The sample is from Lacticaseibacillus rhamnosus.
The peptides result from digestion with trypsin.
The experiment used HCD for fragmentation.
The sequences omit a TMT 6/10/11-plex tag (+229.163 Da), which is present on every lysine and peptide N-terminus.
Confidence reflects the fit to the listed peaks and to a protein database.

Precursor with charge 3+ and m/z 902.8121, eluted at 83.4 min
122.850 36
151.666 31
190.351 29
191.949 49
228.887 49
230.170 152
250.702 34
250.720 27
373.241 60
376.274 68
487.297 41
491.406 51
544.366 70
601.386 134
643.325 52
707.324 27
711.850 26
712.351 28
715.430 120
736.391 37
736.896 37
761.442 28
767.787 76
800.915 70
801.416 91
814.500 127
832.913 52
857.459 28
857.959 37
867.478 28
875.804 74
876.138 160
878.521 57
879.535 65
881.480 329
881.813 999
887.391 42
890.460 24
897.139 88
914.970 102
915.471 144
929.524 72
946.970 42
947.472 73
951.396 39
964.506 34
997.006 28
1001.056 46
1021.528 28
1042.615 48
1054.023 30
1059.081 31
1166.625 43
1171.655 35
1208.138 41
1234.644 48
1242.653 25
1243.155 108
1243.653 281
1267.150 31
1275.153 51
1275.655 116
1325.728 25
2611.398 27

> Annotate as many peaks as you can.
mz,ion
376.274,y1
544.366,y3
601.386,y4
715.430,y5
814.500,y6
929.524,y7
1042.615,y8
1171.655,y9
878.521,y12 2+
707.324,b4
951.396,b6
711.850,b8 2+
832.913,b10 2+
946.970,b12 2+
643.325,b4-CH4SO
887.391,b6-CH4SO
881.480,precursor-CH4SO 3+
897.139,precursor-NH3 3+
230.170,intact tag
712.351,b8 2+ M+1
881.813,precursor-CH4SO 3+ M+1
947.472,b12 2+ M+1

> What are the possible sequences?
1) M[+15.9949]NTDEDKNIEIDVNGPAK (near certain)

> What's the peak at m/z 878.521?
m/z 878.521 is due to y12 2+, that is, the last 12 residues (KNIEIDVNGPAK), charge 2+.

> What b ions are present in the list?
b4, b6, b8, b10 and b12.